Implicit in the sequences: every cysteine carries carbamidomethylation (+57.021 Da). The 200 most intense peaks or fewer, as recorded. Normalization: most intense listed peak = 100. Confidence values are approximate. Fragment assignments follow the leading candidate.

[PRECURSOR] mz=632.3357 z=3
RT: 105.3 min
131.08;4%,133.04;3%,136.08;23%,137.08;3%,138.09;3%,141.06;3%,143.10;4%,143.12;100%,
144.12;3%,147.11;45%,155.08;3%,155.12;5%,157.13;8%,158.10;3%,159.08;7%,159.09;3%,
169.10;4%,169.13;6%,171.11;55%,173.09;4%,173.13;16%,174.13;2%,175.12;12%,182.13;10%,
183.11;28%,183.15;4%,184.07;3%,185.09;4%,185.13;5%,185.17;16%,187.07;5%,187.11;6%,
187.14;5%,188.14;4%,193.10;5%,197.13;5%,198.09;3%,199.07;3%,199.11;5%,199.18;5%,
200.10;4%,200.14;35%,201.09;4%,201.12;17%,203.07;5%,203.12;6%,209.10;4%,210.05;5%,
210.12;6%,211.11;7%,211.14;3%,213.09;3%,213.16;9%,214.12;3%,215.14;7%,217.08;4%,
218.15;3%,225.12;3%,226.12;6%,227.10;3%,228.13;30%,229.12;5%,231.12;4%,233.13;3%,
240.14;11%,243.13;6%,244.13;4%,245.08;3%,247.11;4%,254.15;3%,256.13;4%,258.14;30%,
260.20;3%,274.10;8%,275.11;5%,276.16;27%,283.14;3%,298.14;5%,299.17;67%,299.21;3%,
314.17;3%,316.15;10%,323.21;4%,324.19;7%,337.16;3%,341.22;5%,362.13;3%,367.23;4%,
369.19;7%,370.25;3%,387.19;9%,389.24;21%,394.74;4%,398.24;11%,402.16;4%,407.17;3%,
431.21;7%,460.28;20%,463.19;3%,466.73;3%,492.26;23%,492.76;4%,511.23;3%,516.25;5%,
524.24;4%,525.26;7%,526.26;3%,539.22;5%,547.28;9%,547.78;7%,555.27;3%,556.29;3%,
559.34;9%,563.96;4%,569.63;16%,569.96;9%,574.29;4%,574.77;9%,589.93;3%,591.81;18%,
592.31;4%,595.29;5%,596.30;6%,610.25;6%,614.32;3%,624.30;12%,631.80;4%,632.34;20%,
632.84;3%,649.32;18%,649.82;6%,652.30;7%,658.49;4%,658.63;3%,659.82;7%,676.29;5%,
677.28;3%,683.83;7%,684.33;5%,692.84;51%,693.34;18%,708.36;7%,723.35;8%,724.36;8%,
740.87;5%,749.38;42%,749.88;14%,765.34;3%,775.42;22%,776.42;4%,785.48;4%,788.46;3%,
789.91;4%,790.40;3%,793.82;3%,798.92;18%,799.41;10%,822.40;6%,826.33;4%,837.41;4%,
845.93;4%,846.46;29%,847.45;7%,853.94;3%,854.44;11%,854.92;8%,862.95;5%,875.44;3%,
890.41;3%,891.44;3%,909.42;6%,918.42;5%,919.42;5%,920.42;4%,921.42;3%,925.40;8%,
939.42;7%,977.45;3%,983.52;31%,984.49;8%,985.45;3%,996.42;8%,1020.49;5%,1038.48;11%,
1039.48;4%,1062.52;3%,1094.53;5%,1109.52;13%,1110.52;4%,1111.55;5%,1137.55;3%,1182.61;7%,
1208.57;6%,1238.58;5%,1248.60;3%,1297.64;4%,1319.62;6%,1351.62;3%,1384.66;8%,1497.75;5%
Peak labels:
y1	147.11
y2	276.16
y3	389.24
y4	460.28
y5	559.34
y7	775.42
y8	846.46
y9	983.52
y9++	492.26
y10++	556.29
y11	1182.61
y11++	591.81
y12	1297.64
y12++	649.32
y13++	692.84
y14	1497.75
y14++	749.38
y15++	798.92
y16++	862.95
b2	171.11
b3	299.17
b4	398.24
y2-H2O	258.14
y10-H2O++	547.28
y13-H2O++	683.83
y14-NH3++	740.87
y15-H2O++	789.91
y15-NH3++	790.40
y16-H2O++	853.94
b13-NH3	1319.62
b13-H2O++	659.82
a2	143.12
a4	370.25
int(AS-CO)	131.08
int(AS-H2O)	141.06
int(AL-CO)	157.13
int(AS)	159.08
int(LS-CO)	173.13
int(LS-H2O)	183.11
int(AL)	185.13
int(VL-CO)	185.17
int(DA)	187.07
int(SE-H2O)	199.07
int(AQ)	200.10
int(VQ-CO)	200.14
int(LS)	201.12
int(SD)	203.07
int(HA)	209.10
int(EV-H2O)	211.11
int(VL)	213.16
int(LE-CO)	215.14
int(SE)	217.08
int(LE-H2O)	225.12
int(VQ)	228.13
int(EV)	229.12
int(LE)	243.13
int(SDA)	274.10
int(LSD-H2O)	298.14
int(ALE)	314.17
int(LSD)	316.15
int(AQH)	337.16
int(QVL)	341.22
int(LSDA)	387.19
int(SDAQ)	402.16
a2 isotope	144.12
int(LS-CO) isotope	174.13
y9++ isotope	492.76
y10-H2O++ isotope	547.78
y11++ isotope	592.31
y12++ isotope	649.82
y13-H2O++ isotope	684.33
y13++ isotope	693.34
y14++ isotope	749.88
y7 isotope	776.42
y15++ isotope	799.41
Call: AVQVLSDAQHASEVALEK - almost certain
Monoisotopic mass: 1893.9796 Da
Bond coverage: 15 of 17
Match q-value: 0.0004
Organism: Caenorhabditis elegans
Measured neutral mass: 1893.985 Da
Specificity: one end was not made by the enzyme

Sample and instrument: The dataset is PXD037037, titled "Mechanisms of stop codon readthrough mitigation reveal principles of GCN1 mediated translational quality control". Organisms in this study: Caenorhabditis elegans and Homo sapiens. Proteins were proteolysed with trypsin. MS/MS on Q Exactive HF, fragmentation by HCD.